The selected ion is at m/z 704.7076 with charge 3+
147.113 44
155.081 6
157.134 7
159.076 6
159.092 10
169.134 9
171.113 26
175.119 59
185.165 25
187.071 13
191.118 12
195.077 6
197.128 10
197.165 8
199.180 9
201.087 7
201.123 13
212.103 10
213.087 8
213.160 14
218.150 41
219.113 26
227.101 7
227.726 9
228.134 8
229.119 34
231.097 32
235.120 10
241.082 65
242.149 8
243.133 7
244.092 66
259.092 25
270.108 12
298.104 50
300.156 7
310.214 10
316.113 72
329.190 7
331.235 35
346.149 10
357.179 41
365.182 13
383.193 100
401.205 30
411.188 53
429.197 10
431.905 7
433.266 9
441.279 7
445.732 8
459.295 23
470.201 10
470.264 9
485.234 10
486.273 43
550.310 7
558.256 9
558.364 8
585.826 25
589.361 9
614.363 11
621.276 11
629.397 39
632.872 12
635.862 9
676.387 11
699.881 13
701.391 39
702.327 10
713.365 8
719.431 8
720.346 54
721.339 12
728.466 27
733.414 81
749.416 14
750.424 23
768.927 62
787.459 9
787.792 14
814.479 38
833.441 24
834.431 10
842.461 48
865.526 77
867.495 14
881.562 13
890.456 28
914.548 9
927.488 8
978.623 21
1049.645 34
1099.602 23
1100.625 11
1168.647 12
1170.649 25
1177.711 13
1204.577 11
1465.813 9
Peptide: EEGIFAGGSSGAAIHVAVQLAK
ID confidence: 99%
Alternative assignments: n/a
Chemical formula: C93H150N26O30; Calculated monoisotopic mass: 2111.1011 Da; Precursor error: -0.1 ppm; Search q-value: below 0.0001
Explained peaks: y1 at 147.11 | y2 at 218.15 | y3 at 331.24 | y4 at 459.30 | y5 at 558.36 | y6 at 629.40 | y7 at 728.47 | y8 at 865.53 | y8^2 at 433.27 | y10 at 1049.65 | y12 at 1177.71 | y12^2 at 589.36 | y13^2 at 632.87 | y14^2 at 676.39 | y16 at 1465.81 | y16^2 at 733.41 | y17^2 at 768.93 | y18^2 at 842.46 | b2 at 259.09 | b3 at 316.11 | b4 at 429.20 | y2-NH3 at 201.12 | y4-H2O at 441.28 | b2-H2O at 241.08 | b3-H2O at 298.10 | b4-H2O at 411.19 | b5-H2O at 558.26 | a2 at 231.10 | a4 at 401.21 | internal-EG-CO at 159.08 | internal-GI at 171.11 | internal-EG at 187.07 | internal-FA-CO at 191.12 | internal-FA at 219.11 | internal-VQ at 228.13 | internal-QL at 242.15 | internal-EGI at 300.16

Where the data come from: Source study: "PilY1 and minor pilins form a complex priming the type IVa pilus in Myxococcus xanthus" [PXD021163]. Origin (species): Myxococcus xanthus DK 1622. Sample conditions: strain: DK1622 derivative. The enzyme used for digestion was trypsin. The data come from Q Exactive.